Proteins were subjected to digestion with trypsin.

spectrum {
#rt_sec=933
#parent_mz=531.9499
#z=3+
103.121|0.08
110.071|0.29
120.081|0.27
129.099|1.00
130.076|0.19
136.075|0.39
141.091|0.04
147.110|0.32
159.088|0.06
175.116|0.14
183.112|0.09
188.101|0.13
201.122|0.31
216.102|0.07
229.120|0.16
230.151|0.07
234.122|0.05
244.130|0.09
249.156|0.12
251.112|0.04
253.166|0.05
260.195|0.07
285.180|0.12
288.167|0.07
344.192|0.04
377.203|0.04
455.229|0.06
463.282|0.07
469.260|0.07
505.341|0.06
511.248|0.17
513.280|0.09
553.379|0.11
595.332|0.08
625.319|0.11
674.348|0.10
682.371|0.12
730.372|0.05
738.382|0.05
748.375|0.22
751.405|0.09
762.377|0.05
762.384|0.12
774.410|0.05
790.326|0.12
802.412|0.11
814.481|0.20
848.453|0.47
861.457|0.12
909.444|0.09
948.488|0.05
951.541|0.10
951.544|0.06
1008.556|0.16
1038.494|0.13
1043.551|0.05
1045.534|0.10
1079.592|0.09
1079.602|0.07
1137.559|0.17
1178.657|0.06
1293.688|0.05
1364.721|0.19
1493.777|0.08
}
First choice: TKNIVEFHSDYIK
Confidence: confident, 99%
Monoisotopic mass: 1592.8199 Da
Intensity explained: 25%
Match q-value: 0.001
Neutral mass: 1592.828 Da
Fragment annotation: {"110.071": "imm. H", "120.081": "imm. F", "136.075": "imm. Y", "147.110": "y(1)+", "230.151": "b(2)+", "260.195": "y(2)+", "344.192": "b(3)+", "455.229": "y(7)++", "625.319": "y(5)+", "738.382": "y(12)-NH3++", "762.377": "y(6)+", "909.444": "y(7)+", "1038.494": "y(8)+", "1137.559": "y(9)+"}
Likely also present: VEADVAGHGQEVLIR, 3+, precursor 531.62. Ions: b(2)+ 229.120, y(7)+ 814.481, y(8)+ 951.541, y(9)+ 1008.556, y(10)+ 1079.592, y(11)+ 1178.657, y(12)+ 1293.688, y(13)+ 1364.721, y(14)+ 1493.777